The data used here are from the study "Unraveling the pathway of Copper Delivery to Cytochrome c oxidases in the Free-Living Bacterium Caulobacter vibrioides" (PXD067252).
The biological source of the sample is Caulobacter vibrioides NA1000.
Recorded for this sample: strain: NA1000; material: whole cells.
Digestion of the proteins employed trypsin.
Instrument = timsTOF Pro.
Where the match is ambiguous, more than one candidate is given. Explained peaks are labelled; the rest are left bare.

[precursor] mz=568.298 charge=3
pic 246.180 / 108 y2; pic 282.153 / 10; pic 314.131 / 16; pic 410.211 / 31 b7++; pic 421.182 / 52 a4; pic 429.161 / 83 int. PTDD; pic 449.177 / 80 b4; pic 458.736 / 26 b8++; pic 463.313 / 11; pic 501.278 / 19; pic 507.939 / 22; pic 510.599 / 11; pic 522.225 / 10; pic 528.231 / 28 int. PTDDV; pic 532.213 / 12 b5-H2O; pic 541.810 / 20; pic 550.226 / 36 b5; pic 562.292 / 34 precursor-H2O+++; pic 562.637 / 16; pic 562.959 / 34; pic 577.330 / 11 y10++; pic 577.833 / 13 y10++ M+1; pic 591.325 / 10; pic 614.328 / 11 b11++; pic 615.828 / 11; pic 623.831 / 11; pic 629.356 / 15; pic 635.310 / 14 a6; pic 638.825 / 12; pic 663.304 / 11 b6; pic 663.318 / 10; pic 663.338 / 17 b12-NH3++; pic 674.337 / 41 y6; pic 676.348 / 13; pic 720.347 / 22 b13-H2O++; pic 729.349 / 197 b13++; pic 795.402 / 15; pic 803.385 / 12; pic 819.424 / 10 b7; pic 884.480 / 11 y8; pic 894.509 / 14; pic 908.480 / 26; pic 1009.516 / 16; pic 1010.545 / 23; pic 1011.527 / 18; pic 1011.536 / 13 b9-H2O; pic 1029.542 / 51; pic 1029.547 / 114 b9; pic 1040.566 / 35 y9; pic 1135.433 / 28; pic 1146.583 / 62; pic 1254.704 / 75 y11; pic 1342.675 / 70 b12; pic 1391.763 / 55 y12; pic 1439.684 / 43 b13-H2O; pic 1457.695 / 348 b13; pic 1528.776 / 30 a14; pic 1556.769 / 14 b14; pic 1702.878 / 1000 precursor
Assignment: (-18.01)-EAEHTIRPIPTDDVK 0.75